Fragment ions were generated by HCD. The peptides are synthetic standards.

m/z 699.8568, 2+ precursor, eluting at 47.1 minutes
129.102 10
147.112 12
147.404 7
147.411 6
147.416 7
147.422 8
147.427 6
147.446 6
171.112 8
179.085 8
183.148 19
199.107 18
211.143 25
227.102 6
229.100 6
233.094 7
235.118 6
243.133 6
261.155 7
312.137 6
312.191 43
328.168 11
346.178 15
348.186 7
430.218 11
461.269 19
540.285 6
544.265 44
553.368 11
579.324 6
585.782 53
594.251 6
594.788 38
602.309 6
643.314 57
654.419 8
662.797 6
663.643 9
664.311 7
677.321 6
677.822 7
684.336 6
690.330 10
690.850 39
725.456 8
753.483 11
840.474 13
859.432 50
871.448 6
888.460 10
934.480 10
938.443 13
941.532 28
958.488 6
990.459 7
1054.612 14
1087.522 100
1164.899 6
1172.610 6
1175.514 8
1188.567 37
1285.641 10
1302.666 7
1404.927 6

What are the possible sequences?
LPTPMPWDLSNK (prob. 0.99)

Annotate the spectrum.
y1-18 = 129.102 | y1 = 147.112 | int PT-28 = 171.112 | a2 = 183.148 | int PT = 199.107 | b2 = 211.143 | int PM = 229.100 | y2 = 261.155 | b3 = 312.191 | y3 = 348.186 | y7(2+) = 430.218 | y4 = 461.269 | b5 = 540.285 | y9(2+) = 544.265 | y10-18(2+) = 585.782 | y10(2+) = 594.788 | y11(2+) = 643.314 | precursor-18(2+) = 690.850 | y7 = 859.432 | b8 = 938.443 | y8 = 990.459 | y9 = 1087.522 | y10 = 1188.567

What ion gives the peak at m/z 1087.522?
The peak at m/z 1087.522 belongs to y9, i.e. the last 9 residues (PMPWDLSNK), charge 1+.